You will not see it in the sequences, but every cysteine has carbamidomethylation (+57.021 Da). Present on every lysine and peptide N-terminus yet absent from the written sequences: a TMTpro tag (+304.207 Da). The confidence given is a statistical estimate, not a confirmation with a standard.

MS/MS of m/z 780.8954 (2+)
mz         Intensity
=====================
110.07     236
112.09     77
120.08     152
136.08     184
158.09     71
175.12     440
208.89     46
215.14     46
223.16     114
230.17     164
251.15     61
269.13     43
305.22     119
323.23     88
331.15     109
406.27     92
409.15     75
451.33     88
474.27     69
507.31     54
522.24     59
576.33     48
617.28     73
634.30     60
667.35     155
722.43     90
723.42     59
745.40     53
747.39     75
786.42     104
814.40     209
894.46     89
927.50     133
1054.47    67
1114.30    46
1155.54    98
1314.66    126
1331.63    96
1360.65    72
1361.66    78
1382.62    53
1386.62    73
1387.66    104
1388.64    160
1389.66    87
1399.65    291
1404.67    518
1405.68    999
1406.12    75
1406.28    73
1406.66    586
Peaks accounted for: 175.12 [y_1]; 474.27 [y_4]; 634.30 [y_5]; 747.39 [y_6]; 894.46 [y_7]; 1054.47 [y_8]; 1155.54 [y_9]; 406.27 [b_1]; 507.31 [b_2]; 667.35 [b_3]; 814.40 [b_4]; 927.50 [b_5]; 158.09 [y_1-NH3]; 617.28 [y_5-NH3]; 786.42 [a_4]; 331.15 [int ICG]; 409.15 [int TCF]; 522.24 [int TCFI]; 112.09 [immonium R-NH3]; 120.08 [immonium F]; 305.22 [whole tag]
Match: TTCFICGLER, probability 0.99
Modifications: only the fixed ones; Chemical formula: C60[13C]7H110N16[15N]2O20S2; Precursor mass error: +0.1 ppm; Explained intensity: 33%; Bond coverage: 7 of 9; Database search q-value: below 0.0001; Order not shown by the fragments: G7-E9

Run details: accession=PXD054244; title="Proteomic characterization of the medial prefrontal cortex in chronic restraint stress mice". Source organism: Mus musculus. Conditions of this sample: material: medial prefrontal cortex. Proteins were subjected to digestion with trypsin. The instrument was Orbitrap Fusion Lumos.